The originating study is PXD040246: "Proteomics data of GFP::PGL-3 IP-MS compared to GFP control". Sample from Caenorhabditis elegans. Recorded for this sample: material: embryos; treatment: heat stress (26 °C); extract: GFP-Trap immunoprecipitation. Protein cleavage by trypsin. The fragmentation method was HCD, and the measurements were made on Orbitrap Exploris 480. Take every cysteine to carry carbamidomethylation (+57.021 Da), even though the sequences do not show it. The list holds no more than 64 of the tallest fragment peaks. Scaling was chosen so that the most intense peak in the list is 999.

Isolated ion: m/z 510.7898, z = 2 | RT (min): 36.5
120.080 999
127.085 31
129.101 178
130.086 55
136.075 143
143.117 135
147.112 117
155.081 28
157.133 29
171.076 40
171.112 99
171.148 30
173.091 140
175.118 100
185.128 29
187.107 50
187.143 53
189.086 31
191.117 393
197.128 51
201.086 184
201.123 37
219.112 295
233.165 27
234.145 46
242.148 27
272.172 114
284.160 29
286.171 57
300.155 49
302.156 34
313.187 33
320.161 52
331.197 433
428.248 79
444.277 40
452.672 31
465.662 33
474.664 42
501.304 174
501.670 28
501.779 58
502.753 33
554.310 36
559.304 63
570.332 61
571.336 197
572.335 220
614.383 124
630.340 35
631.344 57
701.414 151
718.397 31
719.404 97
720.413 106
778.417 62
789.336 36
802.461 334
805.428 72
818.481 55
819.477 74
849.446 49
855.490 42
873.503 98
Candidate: FATSLGLPSK
P(correct): 0.99
Modified residues: none
Formula: C47H77N11O14
Mass error: -0.1 ppm
Backbone bonds with an ion: 9 of 9
Protein match: Protein PAT1 homolog 1 (patr-1, Q20374)
Residues whose order the peaks leave open: none
Matched peaks:
120.080 999 imm. F
127.085 31 unassigned
129.101 178 y1-18
130.086 55 y1-17
136.075 143 unassigned
143.117 135 int(LG-28)
147.112 117 y1
155.081 28 int(AT-18)
157.133 29 unassigned
171.076 40 int(TS-18)
171.112 99 int(LG)
171.148 30 unassigned
173.091 140 int(AT)
175.118 100 unassigned
185.128 29 unassigned
187.107 50 unassigned
187.143 53 unassigned
189.086 31 int(TS)
191.117 393 a2
197.128 51 unassigned
201.086 184 unassigned
201.123 37 int(SL)
219.112 295 b2
233.165 27 unassigned
234.145 46 y2
242.148 27 y5-18^2
272.172 114 unassigned
284.160 29 unassigned
286.171 57 unassigned
300.155 49 unassigned
302.156 34 unassigned
313.187 33 y3-18
320.161 52 b3
331.197 433 y3
428.248 79 y9-18^2
444.277 40 y4
452.672 31 unassigned
465.662 33 unassigned
474.664 42 unassigned
501.304 174 y5
501.670 28 unassigned
501.779 58 parent-18^2
502.753 33 unassigned
554.310 36 unassigned
559.304 63 unassigned
570.332 61 unassigned
571.336 197 unassigned
572.335 220 unassigned
614.383 124 y6
630.340 35 unassigned
631.344 57 unassigned
701.414 151 y7
718.397 31 unassigned
719.404 97 unassigned
720.413 106 unassigned
778.417 62 unassigned
789.336 36 unassigned
802.461 334 y8
805.428 72 unassigned
818.481 55 unassigned
819.477 74 unassigned
849.446 49 unassigned
855.490 42 y9-18
873.503 98 y9